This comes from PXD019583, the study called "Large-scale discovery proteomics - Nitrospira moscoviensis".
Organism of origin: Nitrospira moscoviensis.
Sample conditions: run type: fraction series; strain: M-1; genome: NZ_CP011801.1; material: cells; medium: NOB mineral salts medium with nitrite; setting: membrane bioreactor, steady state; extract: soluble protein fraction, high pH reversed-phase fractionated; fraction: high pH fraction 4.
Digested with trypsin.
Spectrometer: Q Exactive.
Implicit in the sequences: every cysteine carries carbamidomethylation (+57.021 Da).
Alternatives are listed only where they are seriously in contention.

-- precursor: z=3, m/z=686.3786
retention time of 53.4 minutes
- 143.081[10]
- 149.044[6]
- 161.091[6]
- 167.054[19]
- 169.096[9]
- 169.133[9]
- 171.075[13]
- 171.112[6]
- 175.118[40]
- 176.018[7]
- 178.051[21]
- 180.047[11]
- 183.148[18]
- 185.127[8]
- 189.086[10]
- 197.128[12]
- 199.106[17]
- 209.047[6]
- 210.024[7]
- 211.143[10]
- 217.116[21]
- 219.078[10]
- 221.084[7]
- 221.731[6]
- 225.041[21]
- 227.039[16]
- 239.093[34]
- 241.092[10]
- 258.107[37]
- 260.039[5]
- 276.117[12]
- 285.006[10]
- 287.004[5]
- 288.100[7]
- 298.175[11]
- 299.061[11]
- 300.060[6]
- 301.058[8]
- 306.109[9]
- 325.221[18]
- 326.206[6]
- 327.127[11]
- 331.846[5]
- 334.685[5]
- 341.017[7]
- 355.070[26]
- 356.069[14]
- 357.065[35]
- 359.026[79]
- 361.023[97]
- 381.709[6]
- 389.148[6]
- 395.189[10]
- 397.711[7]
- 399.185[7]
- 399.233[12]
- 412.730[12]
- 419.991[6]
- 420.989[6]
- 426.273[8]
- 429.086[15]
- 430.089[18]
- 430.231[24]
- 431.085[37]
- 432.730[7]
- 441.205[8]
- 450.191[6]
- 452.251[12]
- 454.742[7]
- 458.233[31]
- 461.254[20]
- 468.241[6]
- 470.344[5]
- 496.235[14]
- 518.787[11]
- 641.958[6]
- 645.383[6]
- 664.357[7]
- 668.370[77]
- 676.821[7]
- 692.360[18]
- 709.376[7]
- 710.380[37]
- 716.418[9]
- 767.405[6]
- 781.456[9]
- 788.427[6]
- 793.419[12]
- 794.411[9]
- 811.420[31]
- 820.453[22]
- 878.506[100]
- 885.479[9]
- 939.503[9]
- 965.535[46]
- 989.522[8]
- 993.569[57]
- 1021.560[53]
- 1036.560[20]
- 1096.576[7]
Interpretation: LERPVDTPLPPAETPVKTP
Match confidence: high
Formula: C93H153N23O29; Calculated mass: 2056.1205 Da; Mass error: -3.1 ppm; Bond coverage: 8 of 18; Protein match: Putative general secretion pathway protein D (NITMOv2_4575, A0A0K2GJ26); Residues: 549-567; Taxon: Nitrospira moscoviensis; Precursor neutral mass: 2056.114 Da; Residues whose order the peaks leave open: L1-R3, P4-V5, P11-K17, T18-P19
Peak labels: 199.106 -> y2-H2O | 217.116 -> y2 | 298.175 -> b5²⁺ | 399.233 -> b3 | 412.730 -> y8-H2O²⁺ | 426.273 -> y4-H2O | 454.742 -> b8²⁺ | 461.254 -> y9-H2O²⁺ | 518.787 -> y10²⁺ | 692.360 -> b6-H2O | 710.380 -> b6 | 793.419 -> b7-H2O | 794.411 -> b7-NH3 | 811.420 -> b7 | 939.503 -> y9 | 993.569 -> a9 | 1021.560 -> b9 | 1036.560 -> y10
Apparently also in the isolation window: STSMSPLPIPADR (2+), giving 175.118 -> y1 | 189.086 -> b2 | 276.117 -> b3 | 458.233 -> y4 | 668.370 -> y6 | 781.456 -> y7 | 878.506 -> y8 | 965.535 -> y9 | 1096.576 -> y10